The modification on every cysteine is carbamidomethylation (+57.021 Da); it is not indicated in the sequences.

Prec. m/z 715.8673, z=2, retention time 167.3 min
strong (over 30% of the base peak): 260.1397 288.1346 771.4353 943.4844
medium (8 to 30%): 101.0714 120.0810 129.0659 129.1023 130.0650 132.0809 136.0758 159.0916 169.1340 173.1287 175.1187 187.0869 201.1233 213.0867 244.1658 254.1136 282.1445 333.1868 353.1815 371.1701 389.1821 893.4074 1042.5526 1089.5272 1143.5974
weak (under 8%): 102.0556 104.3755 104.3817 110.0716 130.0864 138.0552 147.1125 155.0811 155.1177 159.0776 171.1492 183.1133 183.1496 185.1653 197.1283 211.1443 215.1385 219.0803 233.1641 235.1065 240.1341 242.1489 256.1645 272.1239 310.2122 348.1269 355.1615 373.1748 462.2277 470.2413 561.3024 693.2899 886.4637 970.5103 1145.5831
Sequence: AM(+15.99)EIIDELEPVR
P(correct): 40%
What each peak is:
| m/z | ion |
|---|---|
| 102.0556 | E immonium |
| 155.0811 | b(2)-CH4SO |
| 175.1187 | y(1) |
| 219.0803 | b(2) |
| 348.1269 | b(3) |
| 970.5103 | y(8) |

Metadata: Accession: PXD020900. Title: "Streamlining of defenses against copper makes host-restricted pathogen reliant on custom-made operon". Sample: Bordetella bronchiseptica. Experimental condition: material: cells; medium: Stainer-Scholte medium. Protease: trypsin. Instrument | Q Exactive.